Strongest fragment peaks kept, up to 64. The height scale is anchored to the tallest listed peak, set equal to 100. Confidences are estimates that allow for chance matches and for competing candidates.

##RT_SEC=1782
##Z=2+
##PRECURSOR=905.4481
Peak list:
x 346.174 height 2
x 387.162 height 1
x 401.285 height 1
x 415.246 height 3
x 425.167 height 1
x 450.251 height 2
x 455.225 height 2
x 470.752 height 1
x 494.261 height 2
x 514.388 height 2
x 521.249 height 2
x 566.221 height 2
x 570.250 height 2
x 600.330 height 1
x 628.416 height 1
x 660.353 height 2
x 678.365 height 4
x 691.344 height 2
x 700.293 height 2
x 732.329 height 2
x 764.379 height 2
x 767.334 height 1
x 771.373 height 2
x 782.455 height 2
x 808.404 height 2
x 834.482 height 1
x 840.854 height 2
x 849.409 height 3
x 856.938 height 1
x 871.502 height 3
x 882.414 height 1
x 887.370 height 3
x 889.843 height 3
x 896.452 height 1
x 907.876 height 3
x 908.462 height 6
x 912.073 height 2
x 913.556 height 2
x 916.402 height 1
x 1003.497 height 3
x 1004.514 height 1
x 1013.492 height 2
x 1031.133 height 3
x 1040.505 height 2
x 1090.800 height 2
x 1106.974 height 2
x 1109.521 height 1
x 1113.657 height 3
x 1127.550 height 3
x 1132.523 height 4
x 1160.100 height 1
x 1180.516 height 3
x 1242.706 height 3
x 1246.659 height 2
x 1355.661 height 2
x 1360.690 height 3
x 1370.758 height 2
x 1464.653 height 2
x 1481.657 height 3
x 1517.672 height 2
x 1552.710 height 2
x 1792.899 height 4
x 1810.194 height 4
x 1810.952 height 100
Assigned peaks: no ion series assigned
Best candidate: no confident match

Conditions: In terms of species, the sample is from Homo sapiens. The proteins were cleaved with trypsin. Instrument: maXis.